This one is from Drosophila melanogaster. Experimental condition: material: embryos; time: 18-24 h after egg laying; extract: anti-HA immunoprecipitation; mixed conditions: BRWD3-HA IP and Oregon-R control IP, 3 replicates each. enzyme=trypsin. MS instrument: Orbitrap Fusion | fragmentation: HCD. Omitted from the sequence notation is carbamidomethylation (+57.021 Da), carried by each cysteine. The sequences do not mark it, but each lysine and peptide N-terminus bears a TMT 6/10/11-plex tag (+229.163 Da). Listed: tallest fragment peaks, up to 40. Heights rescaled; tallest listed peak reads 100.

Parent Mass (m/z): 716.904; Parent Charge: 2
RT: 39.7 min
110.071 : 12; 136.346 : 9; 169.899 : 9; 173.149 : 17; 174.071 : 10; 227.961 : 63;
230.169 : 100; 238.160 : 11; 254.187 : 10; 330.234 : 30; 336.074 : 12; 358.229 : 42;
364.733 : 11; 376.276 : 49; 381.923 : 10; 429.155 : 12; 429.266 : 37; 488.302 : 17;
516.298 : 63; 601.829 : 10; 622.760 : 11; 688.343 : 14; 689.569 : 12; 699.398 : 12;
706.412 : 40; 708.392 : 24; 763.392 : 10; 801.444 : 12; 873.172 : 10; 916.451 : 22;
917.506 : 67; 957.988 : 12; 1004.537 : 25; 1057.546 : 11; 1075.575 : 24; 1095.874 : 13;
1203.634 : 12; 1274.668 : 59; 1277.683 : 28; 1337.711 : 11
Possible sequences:
1) QASPNGCIK, high
Modified residues: only the fixed ones
Molecular formula: C55[13C]8H107N15[15N]2O18S
Calculated mass: 1431.7910 Da
Bond coverage: 5 of 8
Ion assignments:
110.071 : 12 [?]; 136.346 : 9 [?]; 169.899 : 9 [?]; 173.149 : 17 [?]; 174.071 : 10 [?]; 227.961 : 63 [?];
230.169 : 100 [intact tag]; 238.160 : 11 [?]; 254.187 : 10 [?]; 330.234 : 30 [a1]; 336.074 : 12 [?]; 358.229 : 42 [b1];
364.733 : 11 [?]; 376.276 : 49 [y1]; 381.923 : 10 [?]; 429.155 : 12 [internal PNGC]; 429.266 : 37 [b2]; 488.302 : 17 [a3];
516.298 : 63 [b3]; 601.829 : 10 [?]; 622.760 : 11 [?]; 688.343 : 14 [?]; 689.569 : 12 [?]; 699.398 : 12 [?];
706.412 : 40 [y4]; 708.392 : 24 [prec-NH3++]; 763.392 : 10 [?]; 801.444 : 12 [?]; 873.172 : 10 [?]; 916.451 : 22 [?];
917.506 : 67 [y6]; 957.988 : 12 [?]; 1004.537 : 25 [y7]; 1057.546 : 11 [?]; 1075.575 : 24 [y8]; 1095.874 : 13 [?];
1203.634 : 12 [?]; 1274.668 : 59 [?]; 1277.683 : 28 [?]; 1337.711 : 11 [?]